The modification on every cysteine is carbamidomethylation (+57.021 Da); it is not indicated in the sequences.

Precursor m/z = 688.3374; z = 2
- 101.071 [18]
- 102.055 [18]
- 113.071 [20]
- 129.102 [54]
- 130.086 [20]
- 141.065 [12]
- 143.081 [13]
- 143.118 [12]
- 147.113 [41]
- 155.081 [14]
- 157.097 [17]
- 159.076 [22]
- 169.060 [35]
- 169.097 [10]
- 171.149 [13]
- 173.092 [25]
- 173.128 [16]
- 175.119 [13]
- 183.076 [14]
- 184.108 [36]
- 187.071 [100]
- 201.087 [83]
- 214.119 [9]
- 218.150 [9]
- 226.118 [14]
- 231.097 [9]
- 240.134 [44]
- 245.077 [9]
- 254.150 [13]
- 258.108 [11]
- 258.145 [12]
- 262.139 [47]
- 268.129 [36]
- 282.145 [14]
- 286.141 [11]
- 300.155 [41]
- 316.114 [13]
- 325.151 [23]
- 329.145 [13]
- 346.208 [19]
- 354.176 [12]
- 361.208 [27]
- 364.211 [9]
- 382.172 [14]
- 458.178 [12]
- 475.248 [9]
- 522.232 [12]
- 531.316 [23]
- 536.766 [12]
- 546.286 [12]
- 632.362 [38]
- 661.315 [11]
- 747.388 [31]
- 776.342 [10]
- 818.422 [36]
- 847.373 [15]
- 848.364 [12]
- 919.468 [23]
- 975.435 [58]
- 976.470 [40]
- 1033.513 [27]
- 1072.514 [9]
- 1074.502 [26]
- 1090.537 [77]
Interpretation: EGVGGGTADTGLVDK - 99%
Mods: none; Chemical formula: C56H94N16O24; Explained intensity: 53%; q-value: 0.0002; From protein: Uncharacterized protein (D9Q98_001740, A0A9D4TWB2); Organism: Chlorella vulgaris; Residues whose order the peaks leave open: E1-G2, G11-L12
Assigned peaks: a1 at 102.055, y1-H2O at 129.102, y1-NH3 at 130.086, y1 at 147.113, int TA-H2O at 155.081, int GV at 157.097, a2 at 159.076, b2-H2O at 169.060, int TA at 173.092, b2 at 187.071, int GVG at 214.119, a3 at 258.145, y2 at 262.139, b3-H2O at 268.129, b3 at 286.141, b4-H2O at 325.151, y3 at 361.208, b5-H2O at 382.172, y5 at 531.316, y12-H2O++ at 536.766, y6 at 632.362, y7 at 747.388, y8 at 818.422, y9 at 919.468, y11 at 1033.513, y12 at 1090.537
Probably co-isolated: EAVVGAADDAEGAAK (2+), giving b2 at 201.087, y2 at 218.150, b3 at 300.155, y4 at 346.208, y5 at 475.248, y6 at 546.286, y7 at 661.315, y8 at 776.342, y9 at 847.373, y11 at 975.435, y12 at 1074.502

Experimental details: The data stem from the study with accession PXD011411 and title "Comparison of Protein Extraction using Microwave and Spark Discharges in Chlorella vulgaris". Derived from Chlorella vulgaris. Recorded for this sample: material: whole cells; treatment: spark discharge; extract: pellet; time: directly processed. The digesting enzyme was trypsin. The peptide ions were fragmented by HCD; the mass spectrometer was Q Exactive.